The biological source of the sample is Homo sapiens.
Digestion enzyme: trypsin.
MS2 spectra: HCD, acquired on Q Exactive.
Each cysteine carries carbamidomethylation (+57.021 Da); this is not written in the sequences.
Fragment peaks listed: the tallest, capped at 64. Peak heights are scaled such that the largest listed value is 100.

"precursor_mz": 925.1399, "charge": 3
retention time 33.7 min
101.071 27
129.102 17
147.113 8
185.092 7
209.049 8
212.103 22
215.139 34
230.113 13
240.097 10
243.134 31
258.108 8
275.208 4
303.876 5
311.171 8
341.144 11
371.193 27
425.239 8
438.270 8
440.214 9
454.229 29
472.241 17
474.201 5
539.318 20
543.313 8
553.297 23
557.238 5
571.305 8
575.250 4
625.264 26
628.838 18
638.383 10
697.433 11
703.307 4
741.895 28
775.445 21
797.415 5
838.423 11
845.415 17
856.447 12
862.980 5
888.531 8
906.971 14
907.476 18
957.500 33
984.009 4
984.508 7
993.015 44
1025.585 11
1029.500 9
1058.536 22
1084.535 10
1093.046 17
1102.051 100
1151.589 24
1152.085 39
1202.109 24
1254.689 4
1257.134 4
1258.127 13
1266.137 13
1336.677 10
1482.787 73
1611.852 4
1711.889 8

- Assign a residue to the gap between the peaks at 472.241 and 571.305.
  Measured gap 99.064 versus residue mass 99.068: a match to valine (V).

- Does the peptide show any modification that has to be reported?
  No.

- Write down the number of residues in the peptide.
  A total of 24 residues.

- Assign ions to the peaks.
  147.113 → y1 +K
275.208 → y2 +K
438.270 → y3 +Y
539.318 → y4 +T
638.383 → y5 +V
775.445 → y6 +H
888.531 → y7 +L
1025.585 → y8 +H
1254.689 → y10 +TQ
1482.787 → y12 +PM
741.895 → y12²⁺
1711.889 → y14 +TQ
856.447 → y14²⁺
906.971 → y15²⁺ +T
957.500 → y16²⁺ +T
993.015 → y17²⁺ +A
1058.536 → y18²⁺ +M
1102.051 → y19²⁺ +S
1151.589 → y20²⁺ +V
1202.109 → y21²⁺ +T
1266.137 → y22²⁺ +Q
243.134 → b2 +LE
371.193 → b3 +Q
472.241 → b4 +T
571.305 → b5 +V
129.102 → y1-H2O
797.415 → y13-NH3²⁺
984.009 → y17-H2O²⁺
984.508 → y17-NH3²⁺
1093.046 → y19-H2O²⁺
1257.134 → y22-H2O²⁺
454.229 → b4-H2O
553.297 → b5-H2O
215.139 → a2
543.313 → a5
212.103 → internal QT-H2O
230.113 → internal QT
240.097 → internal EQ-H2O
258.108 → internal EQ
101.071 → imm. Q
907.476 → y15²⁺ iso1
1152.085 → y20²⁺ iso1

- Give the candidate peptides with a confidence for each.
  LEQTVSMATTTQPMTQHLHVTYKK (high, 99%)

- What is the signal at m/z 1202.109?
  Assignment for m/z 1202.109: y21²⁺, i.e. the last 21 residues (TVSMATTTQPMTQHLHVTYKK), charge 2+.